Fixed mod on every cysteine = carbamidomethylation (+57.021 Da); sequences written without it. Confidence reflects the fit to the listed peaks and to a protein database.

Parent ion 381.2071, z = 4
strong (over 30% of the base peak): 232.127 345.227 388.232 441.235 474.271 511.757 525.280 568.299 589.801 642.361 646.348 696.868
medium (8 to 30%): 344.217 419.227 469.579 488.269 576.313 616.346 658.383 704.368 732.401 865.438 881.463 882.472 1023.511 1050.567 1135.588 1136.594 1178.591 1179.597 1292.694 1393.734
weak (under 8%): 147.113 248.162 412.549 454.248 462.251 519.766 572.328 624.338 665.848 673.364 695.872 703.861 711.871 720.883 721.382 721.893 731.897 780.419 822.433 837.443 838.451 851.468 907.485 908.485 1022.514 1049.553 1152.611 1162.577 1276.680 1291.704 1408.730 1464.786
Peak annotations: [(441.24, "c8++"), (646.35, "c12++"), (642.36, "z6+"), (589.80, "c11++"), (345.23, "z3+"), (388.23, "c3+"), (696.87, "c13++"), (568.30, "z11++"), (511.76, "z10++"), (232.13, "c2+"), (525.28, "c10++"), (474.27, "z4+"), (1292.69, "z12+H+"), (1136.59, "z11+H+"), (1023.51, "z10+H+"), (469.58, "z13+++"), (1135.59, "z11+"), (881.46, "c8+"), (658.38, "y6+"), (1178.59, "c11+"), (616.35, "c5+"), (1291.70, "z12+"), (147.11, "y1+"), (673.36, "c6+"), (454.25, "z9++"), (248.16, "y2+"), (572.33, "z5+H+"), (703.86, "z13++"), (1022.51, "z10+"), (908.49, "z9+H+"), (1049.55, "c10+"), (907.49, "z9+"), (851.47, "z8+H+")]
Call: VDRLDGAHAPELTK
Probability correct: 99%
Monoisotopic mass: 1520.7947 Da | Share of listed intensity explained: 78% | Protein: Glutaredoxin-3 (Glrx3, Q9CQM9) | Taxon: Mus musculus | Order not shown by the fragments: A7-H8, A9-P10

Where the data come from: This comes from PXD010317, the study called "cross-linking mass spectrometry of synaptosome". Sample: Mus musculus. Sample details: run type: fraction series; strain: C57BL/6; material: cerebellum; extract: synaptosome fraction; treatment: DSSO cross-linking; fraction: SCX fraction 19. Cleavage enzyme: trypsin. How were the spectra acquired? On LTQ Orbitrap Elite, using ETD.